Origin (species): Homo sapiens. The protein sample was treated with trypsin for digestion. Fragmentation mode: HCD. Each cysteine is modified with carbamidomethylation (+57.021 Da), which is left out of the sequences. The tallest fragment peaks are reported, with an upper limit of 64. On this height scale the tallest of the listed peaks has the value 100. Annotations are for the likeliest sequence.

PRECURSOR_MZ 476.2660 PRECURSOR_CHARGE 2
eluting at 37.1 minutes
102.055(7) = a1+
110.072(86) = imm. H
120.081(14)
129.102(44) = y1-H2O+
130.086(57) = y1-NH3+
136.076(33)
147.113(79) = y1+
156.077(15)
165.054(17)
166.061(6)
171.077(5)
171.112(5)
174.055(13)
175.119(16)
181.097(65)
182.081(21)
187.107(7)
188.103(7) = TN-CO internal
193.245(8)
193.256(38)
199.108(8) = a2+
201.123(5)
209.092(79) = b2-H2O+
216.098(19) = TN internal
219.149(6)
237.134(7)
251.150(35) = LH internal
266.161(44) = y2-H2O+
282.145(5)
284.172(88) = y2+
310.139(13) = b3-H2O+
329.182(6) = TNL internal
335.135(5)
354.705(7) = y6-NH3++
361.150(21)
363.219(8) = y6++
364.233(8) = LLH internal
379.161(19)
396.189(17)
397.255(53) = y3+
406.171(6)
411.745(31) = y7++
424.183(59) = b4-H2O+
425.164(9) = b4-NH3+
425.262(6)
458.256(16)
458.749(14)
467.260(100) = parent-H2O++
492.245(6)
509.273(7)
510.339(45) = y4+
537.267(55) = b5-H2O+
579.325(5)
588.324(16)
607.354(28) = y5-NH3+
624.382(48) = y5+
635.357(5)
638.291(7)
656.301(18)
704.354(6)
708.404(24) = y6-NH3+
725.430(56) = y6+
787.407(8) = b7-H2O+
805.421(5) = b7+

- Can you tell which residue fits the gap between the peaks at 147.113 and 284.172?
  The gap comes to 137.059. The residue that fits is histidine (H), residue mass 137.059.

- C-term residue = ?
  That is lysine (K).

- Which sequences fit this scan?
  EPTNLLHK
Est. probability: 99%

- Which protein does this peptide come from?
  Extracellular matrix protein 2 (ECM2, O94769), residues 186 to 193.